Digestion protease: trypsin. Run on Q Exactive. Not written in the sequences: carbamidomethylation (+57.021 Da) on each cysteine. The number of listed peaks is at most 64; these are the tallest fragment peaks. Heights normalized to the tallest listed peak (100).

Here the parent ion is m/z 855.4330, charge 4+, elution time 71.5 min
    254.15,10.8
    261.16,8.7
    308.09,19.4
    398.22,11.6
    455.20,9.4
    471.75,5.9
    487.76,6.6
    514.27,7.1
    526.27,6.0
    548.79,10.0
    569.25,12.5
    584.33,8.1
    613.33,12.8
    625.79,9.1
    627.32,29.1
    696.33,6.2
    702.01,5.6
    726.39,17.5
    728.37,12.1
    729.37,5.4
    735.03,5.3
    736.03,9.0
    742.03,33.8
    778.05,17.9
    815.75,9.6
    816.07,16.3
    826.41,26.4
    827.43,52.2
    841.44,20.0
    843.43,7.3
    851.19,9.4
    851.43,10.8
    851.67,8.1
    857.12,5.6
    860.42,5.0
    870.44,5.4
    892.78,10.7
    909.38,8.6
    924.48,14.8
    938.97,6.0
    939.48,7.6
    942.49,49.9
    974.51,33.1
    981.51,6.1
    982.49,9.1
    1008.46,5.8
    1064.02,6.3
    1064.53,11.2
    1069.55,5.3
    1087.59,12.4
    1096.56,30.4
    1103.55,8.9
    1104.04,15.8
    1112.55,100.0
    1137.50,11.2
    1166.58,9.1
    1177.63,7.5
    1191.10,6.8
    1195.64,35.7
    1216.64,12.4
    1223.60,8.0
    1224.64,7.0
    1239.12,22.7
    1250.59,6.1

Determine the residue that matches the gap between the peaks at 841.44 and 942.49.
gap=101.05; residue=threonine (T); residue mass=101.05

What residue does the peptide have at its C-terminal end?
Lysine, i.e. K.

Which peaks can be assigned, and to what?
261.16 = y2 +NK, 398.22 = y3 +H, 526.27 = y4 +Q, 627.32 = y5 +T, 726.39 = y6 +V, 827.43 = y7 +T, 974.51 = y8 +F, 487.76 = y8^2, 1087.59 = y9 +L, 1216.64 = y10 +E, 870.44 = y15^2, 938.97 = y16^2 +H, 982.49 = y17^2 +S, 1064.02 = y18^2 +Y, 1112.55 = y19^2 +P, 742.03 = y19^3, 1239.12 = y22^2 +PGV, 826.41 = y22^3, 514.27 = b5, 613.33 = b6 +V, 841.44 = b8 +DL, 942.49 = b9 +T, 471.75 = b9^2, 1096.56 = b11 +PG, 548.79 = b11^2, 1195.64 = b12 +V, 728.37 = b14^2 +PY, 702.01 = b20^3, 735.03 = b21^3 +V, 1166.58 = b22^2 +E, 778.05 = b22^3, 815.75 = b23^3 +L, 1103.55 = y19-H2O^2, 1104.04 = y19-NH3^2, 924.48 = b9-H2O, 1177.63 = b12-H2O, 254.15 = PGV internal, 816.07 = b23^3+i, 939.48 = y16^2+i, 1064.53 = y18^2+i

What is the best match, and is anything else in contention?
VDGNKVDLTPGVPYSHTAHDVELFTVTQHNK (very strong)

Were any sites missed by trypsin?
1 missed: after K5.